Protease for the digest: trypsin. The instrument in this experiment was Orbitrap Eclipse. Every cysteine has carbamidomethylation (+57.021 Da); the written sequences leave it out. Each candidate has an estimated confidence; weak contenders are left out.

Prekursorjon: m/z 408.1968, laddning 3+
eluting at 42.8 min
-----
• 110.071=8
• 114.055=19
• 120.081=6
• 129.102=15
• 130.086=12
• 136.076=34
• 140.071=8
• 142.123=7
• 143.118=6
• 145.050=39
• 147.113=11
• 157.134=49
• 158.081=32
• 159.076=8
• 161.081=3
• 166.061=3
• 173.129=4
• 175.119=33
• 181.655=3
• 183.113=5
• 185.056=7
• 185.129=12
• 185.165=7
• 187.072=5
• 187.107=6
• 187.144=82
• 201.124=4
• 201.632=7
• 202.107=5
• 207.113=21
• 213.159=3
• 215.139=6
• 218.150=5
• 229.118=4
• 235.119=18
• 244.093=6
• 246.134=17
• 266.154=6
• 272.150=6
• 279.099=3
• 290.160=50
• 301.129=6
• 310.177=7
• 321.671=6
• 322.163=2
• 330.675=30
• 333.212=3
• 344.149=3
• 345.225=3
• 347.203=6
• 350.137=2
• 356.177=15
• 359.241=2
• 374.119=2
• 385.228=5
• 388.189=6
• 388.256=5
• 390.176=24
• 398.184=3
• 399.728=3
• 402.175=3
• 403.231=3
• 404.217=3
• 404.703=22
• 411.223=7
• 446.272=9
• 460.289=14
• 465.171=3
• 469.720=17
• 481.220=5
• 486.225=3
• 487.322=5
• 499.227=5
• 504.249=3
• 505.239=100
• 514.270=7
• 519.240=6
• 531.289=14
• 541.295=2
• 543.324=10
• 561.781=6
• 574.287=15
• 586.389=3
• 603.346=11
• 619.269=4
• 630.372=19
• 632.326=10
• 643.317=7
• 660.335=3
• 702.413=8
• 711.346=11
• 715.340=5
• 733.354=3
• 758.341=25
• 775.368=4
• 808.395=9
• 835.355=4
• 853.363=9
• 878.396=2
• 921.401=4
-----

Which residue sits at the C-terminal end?
The residue is lysine (K).

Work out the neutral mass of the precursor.
Applying (m/z − 1.00728) × 3 yields 1221.569 Da.

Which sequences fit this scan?
1. ALDDPHYTYK (very strong, 99%)

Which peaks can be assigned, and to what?
157.134 a_2
136.076 immonium Y
404.703 y_6++
356.177 y_5++
574.287 y_4
129.102 y_1-H2O
185.129 b_2
130.086 y_1-NH3
147.113 y_1
711.346 y_5
808.395 y_6
110.071 immonium H
310.177 y_2
411.223 y_3

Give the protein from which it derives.
Probable exodeoxyribonuclease III protein XthA (Exonuclease III) (EXO III) (AP endonuclease VI) (xthA, P96273), residues 143 to 152.

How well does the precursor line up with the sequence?
The mass error is +1.6 ppm, as the calculated m/z is 408.1961.